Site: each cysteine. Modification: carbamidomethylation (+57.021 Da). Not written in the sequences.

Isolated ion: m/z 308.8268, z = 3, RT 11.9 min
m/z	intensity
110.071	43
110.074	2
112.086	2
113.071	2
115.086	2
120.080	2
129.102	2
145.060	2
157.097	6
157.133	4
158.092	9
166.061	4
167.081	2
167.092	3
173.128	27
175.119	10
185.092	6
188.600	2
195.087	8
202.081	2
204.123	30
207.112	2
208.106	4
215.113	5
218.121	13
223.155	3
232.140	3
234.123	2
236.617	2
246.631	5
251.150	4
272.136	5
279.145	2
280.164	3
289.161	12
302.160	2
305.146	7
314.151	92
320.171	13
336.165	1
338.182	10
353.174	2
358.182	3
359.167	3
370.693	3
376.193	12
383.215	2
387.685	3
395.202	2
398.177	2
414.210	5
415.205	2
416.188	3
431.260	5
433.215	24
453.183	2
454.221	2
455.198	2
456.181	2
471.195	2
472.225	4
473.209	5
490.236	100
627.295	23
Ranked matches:
#1 PSIHGGSGGR	0.99
Modified residues: none; Chemical formula: C37H61N15O13; Share of listed intensity explained: 81%; Bonds covered: 9 of 9; Measured neutral mass: 923.459 Da; Stretches of unproven order: none
Peak annotations:
m/z 175.119: y1
m/z 232.140: y2
m/z 289.161: y3
m/z 376.193: y4
m/z 188.600: y4(2+)
m/z 433.215: y5
m/z 490.236: y6
m/z 627.295: y7
m/z 314.151: y7(2+)
m/z 370.693: y8(2+)
m/z 414.210: y9(2+)
m/z 185.092: b2
m/z 218.121: b4(2+)
m/z 246.631: b5(2+)
m/z 158.092: y1-NH3
m/z 215.113: y2-NH3
m/z 272.136: y3-NH3
m/z 358.182: y4-H2O
m/z 359.167: y4-NH3
m/z 415.205: y5-H2O
m/z 416.188: y5-NH3
m/z 208.106: y5-H2O(2+)
m/z 472.225: y6-H2O
m/z 473.209: y6-NH3
m/z 236.617: y6-H2O(2+)
m/z 305.146: y7-H2O(2+)
m/z 167.081: b2-H2O
m/z 280.164: b3-H2O
m/z 157.097: a2
m/z 145.060: internal GS
m/z 167.092: internal HG-CO
m/z 195.087: internal HG
m/z 202.081: internal GGS
m/z 223.155: internal IH-CO
m/z 251.150: internal IH
m/z 320.171: internal SIH-H2O
m/z 338.182: internal SIH
m/z 395.202: internal SIHG
m/z 110.071: imm H
m/z 112.086: imm R-NH3

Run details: The sample was prepared from Homo sapiens. Recorded for this sample: clinical group: histologically normal; time: adult; material: prostate; extract: basic reversed-phase peptide fractionation; method: basic reversed-phase fractionation, LTQ Orbitrap Elite; fraction: 17. Fragmentation | HCD.